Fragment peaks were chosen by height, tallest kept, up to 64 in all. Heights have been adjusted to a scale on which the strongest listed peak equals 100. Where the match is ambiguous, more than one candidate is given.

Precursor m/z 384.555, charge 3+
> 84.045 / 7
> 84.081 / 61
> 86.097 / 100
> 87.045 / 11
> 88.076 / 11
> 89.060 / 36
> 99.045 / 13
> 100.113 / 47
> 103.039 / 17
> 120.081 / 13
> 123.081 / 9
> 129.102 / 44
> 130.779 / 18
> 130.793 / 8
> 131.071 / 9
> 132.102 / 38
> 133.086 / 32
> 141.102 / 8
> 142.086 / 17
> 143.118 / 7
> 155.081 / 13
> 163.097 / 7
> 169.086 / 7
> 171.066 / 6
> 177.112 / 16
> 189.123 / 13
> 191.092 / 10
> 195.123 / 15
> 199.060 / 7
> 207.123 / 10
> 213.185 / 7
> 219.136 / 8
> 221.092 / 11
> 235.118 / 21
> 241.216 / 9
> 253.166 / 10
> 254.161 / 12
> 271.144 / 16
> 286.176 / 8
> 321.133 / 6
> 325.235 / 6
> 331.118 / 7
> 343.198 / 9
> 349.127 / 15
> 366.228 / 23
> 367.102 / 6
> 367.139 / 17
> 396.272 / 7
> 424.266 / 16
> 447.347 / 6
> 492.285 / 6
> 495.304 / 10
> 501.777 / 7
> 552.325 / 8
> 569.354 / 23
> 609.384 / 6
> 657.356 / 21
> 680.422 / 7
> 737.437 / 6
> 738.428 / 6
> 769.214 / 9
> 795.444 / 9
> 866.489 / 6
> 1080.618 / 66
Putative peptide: APRVAGKEGPGL (firm)
Modified residues: none
Calculated monoisotopic mass: 1150.6459 Da
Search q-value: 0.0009
Protein's organism: Homo sapiens
Order not fixed by the main ion series: R3-V4
Peak labels: 132.10 -> y1, 189.12 -> y2, 286.18 -> y3, 343.20 -> y4, 657.36 -> y7, 492.29 -> y10^2, 1080.62 -> y11, 424.27 -> b4, 495.30 -> b5, 552.33 -> b6, 680.42 -> b7, 866.49 -> b9, 501.78 -> b11-H2O^2, 141.10 -> a2, 396.27 -> a4, 609.38 -> internal PRVAGK, 84.05 -> imm(E-H2O), 84.08 -> imm(K-NH3), 86.10 -> imm(L/I)

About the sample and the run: Source species: Homo sapiens. Conditions of this sample: material: leukemic blasts; clinical group: acute myeloid leukemia; extract: MHC class I peptides. Undigested sample; no protease applied. The mass spectrometer used for acquisition was Q Exactive HF.